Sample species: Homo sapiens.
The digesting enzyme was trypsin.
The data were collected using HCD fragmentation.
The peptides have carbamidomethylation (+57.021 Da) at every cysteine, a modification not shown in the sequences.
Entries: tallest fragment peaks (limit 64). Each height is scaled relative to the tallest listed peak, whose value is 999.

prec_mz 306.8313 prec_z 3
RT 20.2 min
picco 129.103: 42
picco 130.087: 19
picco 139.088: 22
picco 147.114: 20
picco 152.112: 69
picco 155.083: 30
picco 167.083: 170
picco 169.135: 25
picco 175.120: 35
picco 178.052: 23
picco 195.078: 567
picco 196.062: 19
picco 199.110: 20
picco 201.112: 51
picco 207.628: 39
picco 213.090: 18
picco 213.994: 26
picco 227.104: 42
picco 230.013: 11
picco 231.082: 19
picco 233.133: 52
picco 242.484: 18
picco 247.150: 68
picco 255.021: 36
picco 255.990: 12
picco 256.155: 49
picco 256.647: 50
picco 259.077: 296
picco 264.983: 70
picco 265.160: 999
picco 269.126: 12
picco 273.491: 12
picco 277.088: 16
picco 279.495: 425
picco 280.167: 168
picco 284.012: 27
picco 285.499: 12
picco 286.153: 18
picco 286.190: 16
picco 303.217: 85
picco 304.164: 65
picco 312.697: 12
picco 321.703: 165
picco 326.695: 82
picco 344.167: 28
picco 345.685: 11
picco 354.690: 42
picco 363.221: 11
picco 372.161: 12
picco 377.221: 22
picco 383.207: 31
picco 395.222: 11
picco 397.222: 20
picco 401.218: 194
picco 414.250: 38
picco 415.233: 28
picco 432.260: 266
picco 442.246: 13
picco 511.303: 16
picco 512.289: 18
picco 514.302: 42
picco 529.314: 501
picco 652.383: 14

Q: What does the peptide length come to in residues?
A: Residues: 7.

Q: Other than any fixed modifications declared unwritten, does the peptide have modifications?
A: Yes; oxidation on M2.

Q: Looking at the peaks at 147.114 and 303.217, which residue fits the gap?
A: The step is 156.103; arginine (R) has residue mass 156.101 and matches it.

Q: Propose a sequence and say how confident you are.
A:
  EM[Oxidation]IPERK (confidence 0.99)

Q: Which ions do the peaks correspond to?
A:
y1-H2O: 129.103
y1-NH3: 130.087
y1: 147.114
y2(2+): 152.112
int. PE-CO: 199.110
y3-H2O(2+): 207.628
b2-CH4SO: 213.090
int. PE: 227.104
y4-H2O(2+): 256.155
y4-NH3(2+): 256.647
b2-H2O: 259.077
y4(2+): 265.160
b2: 277.088
p-CH4SO(3+): 285.499
int. ER: 286.153
y2-NH3: 286.190
y2: 303.217
y5-H2O(2+): 312.697
y5(2+): 321.703
y6-CH4SO(2+): 363.221
b3-H2O: 372.161
int. PER: 383.207
y6(2+): 395.222
y3-H2O: 414.250
y3-NH3: 415.233
y3: 432.260
y4-H2O: 511.303
y4-NH3: 512.289
y4: 529.314

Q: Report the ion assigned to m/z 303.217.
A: m/z 303.217 is due to y2, that is, the last 2 residues (RK), charge 1+.

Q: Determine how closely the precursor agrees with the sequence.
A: From the calculated m/z, 306.8286, an error of +8.7 ppm follows.